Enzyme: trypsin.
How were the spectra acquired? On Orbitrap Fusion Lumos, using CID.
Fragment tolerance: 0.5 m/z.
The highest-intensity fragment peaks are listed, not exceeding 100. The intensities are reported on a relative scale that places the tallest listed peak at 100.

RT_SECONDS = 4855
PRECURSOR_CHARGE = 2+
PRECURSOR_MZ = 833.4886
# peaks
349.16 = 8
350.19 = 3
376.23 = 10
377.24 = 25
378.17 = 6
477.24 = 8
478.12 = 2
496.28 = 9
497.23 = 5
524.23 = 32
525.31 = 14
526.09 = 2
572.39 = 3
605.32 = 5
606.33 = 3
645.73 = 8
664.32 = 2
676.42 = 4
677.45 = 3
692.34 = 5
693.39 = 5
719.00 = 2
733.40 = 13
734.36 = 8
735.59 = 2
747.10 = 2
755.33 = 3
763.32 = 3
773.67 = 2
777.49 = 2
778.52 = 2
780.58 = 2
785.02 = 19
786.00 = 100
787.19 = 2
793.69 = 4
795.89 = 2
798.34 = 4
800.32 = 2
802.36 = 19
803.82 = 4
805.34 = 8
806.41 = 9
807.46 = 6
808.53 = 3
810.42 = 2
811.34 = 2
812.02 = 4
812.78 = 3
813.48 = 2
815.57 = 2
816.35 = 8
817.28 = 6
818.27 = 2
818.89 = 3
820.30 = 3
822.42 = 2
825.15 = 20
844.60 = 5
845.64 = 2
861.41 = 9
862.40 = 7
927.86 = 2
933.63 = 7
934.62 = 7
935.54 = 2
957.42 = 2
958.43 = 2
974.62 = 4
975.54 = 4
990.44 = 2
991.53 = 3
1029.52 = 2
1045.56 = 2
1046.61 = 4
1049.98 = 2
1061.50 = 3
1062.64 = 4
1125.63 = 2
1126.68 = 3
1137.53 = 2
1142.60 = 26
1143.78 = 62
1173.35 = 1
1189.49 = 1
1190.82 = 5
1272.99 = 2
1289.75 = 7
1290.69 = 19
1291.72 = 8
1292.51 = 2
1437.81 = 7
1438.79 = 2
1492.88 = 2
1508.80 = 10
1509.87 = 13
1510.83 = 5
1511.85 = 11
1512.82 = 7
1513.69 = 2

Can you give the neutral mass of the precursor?
Taking the proton mass 1.00728 off the m/z and then multiplying by 2 gives 1664.963 Da.

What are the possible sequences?
[TMT6plex]-FFPALQGAQTK[TMT6plex], 99%

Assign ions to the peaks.
376.23 = y1 +K[TMT6plex] | 477.24 = y2 +T | 605.32 = y3 +Q | 676.42 = y4 +A | 733.40 = y5 +G | 861.41 = y6 +Q | 974.62 = y7 +L | 1045.56 = y8 +A | 1142.60 = y9 +P | 1289.75 = y10 +F | 377.24 = b1 +[TMT6plex]-F | 524.23 = b2 +F | 692.34 = b4 +PA | 805.34 = b5 +L | 990.44 = b7 +QG | 1061.50 = b8 +A | 1290.69 = b10 +QT | 349.16 = a1 | 496.28 = a2 | 378.17 = b1 M+1 | 478.12 = y2 M+1 | 525.31 = b2 M+1 | 734.36 = y5 M+1 | 1291.72 = b10 M+1

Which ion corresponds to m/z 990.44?
m/z 990.44, ion b7, the first 7 residues (FFPALQG), charge 1+.

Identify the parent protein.
Tryptophan--tRNA ligase, cytoplasmic (WARS1, P23381), residues 339 to 349.